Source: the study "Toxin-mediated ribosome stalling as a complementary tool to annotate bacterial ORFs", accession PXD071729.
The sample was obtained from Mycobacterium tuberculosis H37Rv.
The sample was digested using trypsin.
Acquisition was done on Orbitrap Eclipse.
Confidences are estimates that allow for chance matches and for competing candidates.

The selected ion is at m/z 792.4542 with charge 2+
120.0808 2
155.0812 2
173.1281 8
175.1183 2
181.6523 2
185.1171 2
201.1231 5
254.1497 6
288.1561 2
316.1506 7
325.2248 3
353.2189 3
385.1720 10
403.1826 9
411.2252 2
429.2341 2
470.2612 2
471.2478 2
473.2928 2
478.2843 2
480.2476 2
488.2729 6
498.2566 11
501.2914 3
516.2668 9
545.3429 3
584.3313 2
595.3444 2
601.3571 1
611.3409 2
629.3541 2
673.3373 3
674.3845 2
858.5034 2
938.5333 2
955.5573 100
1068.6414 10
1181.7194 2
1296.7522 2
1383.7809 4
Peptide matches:
1. SISDLIPAIELAVSR - near certain
Molecular formula: C70H122N18O23; Calculated mass: 1582.8930 Da; Mass error: +0.5 ppm; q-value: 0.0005; Source protein: Transcriptional regulatory protein PdtaR (pdtaR, P9WGM3); Location: 117-131; Cleavage: one end was not made by the enzyme
Fragment matches: a2 at 173.13, y1 at 175.12, b2 at 201.12, b3 at 288.16, int. ISD at 316.15, b4-H2O at 385.17, b4 at 403.18, int. PAIE at 411.23, int. ISDL at 429.23, y9++ at 478.28, a5 at 488.27, b5-H2O at 498.26, b5 at 516.27, y5 at 545.34, int. PAIELA at 595.34, a6 at 601.36, b6-H2O at 611.34, b6 at 629.35, y6 at 674.38, y8 at 858.50, y9-NH3 at 938.53, y9 at 955.56, y10 at 1068.64, y11 at 1181.72, y12 at 1296.75, y13 at 1383.78